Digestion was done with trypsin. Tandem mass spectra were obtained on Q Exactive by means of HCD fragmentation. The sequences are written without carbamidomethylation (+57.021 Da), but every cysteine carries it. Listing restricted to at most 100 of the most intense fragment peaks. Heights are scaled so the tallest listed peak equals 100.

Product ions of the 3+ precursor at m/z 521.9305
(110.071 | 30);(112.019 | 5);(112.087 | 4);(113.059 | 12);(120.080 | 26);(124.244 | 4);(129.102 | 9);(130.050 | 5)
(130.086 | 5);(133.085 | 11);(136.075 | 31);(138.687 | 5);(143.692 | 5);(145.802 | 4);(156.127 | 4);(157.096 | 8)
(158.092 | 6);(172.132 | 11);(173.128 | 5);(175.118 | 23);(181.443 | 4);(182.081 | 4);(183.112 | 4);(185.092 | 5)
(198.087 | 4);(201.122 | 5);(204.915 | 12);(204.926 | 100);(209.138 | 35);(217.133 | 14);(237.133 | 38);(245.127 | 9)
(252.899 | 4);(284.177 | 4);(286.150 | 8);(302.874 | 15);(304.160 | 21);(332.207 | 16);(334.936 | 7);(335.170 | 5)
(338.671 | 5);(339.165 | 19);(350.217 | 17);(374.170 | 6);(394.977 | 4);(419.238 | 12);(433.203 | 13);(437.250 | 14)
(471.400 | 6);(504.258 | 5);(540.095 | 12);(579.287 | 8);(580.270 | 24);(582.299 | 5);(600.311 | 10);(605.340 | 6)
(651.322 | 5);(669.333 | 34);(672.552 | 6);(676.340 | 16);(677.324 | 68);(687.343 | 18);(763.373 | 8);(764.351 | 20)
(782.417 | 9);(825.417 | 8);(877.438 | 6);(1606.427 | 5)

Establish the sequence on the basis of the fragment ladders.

The neutral mass is 1562.770 Da for the 3+ precursor at m/z 521.9305.

y ladder as read from the C-terminus, with water plus a proton (19.018) as the base:
y1 175.118: +156.100 = R
y2 304.160: +129.042 = maybe E
y3 433.203: +129.043 = E
y4 580.270: +147.067 = F
y5 677.324: +97.054 = P
y6 764.351: +87.027 = S
y7 877.438: +113.087 = L/I
Last y ion to MH+: 686.34 = a gap that this step does not resolve

The b-ion series, read from the N-terminus, with a start of 1.007 (one proton):
b2 237.133: +236.126 = a gap that could be H + V
b3 350.217: +113.084 = L/I
b4 437.250: +87.033 = S
b5 600.311: +163.061 = Y
b6 687.343: +87.032 = S

What the steps support is [gap 236.126]LSYSLSPFE[gap 129.042]R; they leave the rest open. Mass does not tell L from I, so L stands for either.

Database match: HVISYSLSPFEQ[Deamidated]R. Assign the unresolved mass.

Gap 236.126 -> HV (236.127)
Gap 129.042 -> Q[Deamidated] (129.043)
Peptide mass: 1562.773 Da (calculated).

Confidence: 99%
Peak assignments:
| m/z | ion |
|---|---|
| 110.071 | Imm-H |
| 112.087 | Imm-R-NH3 |
| 120.080 | Imm-F |
| 136.075 | Imm-Y |
| 157.096 | internal SP-CO |
| 158.092 | y1-NH3 |
| 173.128 | internal IS-CO |
| 175.118 | y1 |
| 183.112 | internal IS-H2O |
| 185.092 | internal SP |
| 201.122 | internal IS |
| 209.138 | a2 |
| 217.133 | internal PF-CO |
| 237.133 | b2 |
| 245.127 | internal PF |
| 286.150 | y2-H2O |
| 304.160 | y2 |
| 332.207 | b3-H2O |
| 335.170 | b6-H2O²⁺ |
| 339.165 | y5²⁺ |
| 350.217 | b3 |
| 374.170 | y6-NH3²⁺ |
| 419.238 | b4-H2O |
| 433.203 | y3 |
| 437.250 | b4 |
| 580.270 | y4 |
| 582.299 | b5-H2O |
| 600.311 | b5 |
| 669.333 | b6-H2O |
| 677.324 | y5 |
| 687.343 | b6 |
| 764.351 | y6 |
| 782.417 | b7-H2O |
| 877.438 | y7 |